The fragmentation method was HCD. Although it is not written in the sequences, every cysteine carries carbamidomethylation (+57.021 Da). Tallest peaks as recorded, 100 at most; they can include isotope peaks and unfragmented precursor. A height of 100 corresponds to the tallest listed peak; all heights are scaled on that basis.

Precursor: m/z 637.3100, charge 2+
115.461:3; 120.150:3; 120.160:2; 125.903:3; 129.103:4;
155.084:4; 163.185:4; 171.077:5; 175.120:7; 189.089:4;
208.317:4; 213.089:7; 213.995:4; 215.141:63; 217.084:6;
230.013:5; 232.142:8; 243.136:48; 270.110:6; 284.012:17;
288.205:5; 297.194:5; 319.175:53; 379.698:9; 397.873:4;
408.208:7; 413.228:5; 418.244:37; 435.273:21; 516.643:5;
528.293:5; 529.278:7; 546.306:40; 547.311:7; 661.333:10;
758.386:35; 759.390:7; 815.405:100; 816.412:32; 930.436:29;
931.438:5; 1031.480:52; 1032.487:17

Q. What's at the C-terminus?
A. R, that is, arginine.

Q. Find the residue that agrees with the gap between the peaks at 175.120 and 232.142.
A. The gap comes to 57.022. The residue that fits is glycine (G), residue mass 57.021.

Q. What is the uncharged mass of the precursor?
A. Applying (m/z − 1.00728) × 2 yields 1272.605 Da.

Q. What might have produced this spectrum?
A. IETDGPDQVSGR
Confidence: very strong, 99%
Not ruled out: none

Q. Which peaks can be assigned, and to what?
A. 155.084 [internal-GP] | 175.120 [y1] | 189.089 [internal-TD-CO] | 213.089 [internal-PD] | 215.141 [a2] | 217.084 [internal-TD] | 232.142 [y2] | 243.136 [b2] | 270.110 [internal-DGP] | 319.175 [y3] | 379.698 [y7++] | 408.208 [y8++] | 418.244 [y4] | 528.293 [y5-H2O] | 529.278 [y5-NH3] | 546.306 [y5] | 547.311 [y5 M+1] | 661.333 [y6] | 758.386 [y7] | 759.390 [y7 M+1] | 815.405 [y8] | 816.412 [y8 M+1] | 930.436 [y9] | 931.438 [y9 M+1] | 1031.480 [y10] | 1032.487 [y10 M+1]

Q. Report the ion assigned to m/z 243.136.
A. The peak at m/z 243.136 belongs to b2, i.e. the first 2 residues (IE), charge 1+.

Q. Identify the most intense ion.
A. m/z 815.405 is identified as y8, representing the last 8 residues (GPDQVSGR), charge 1+.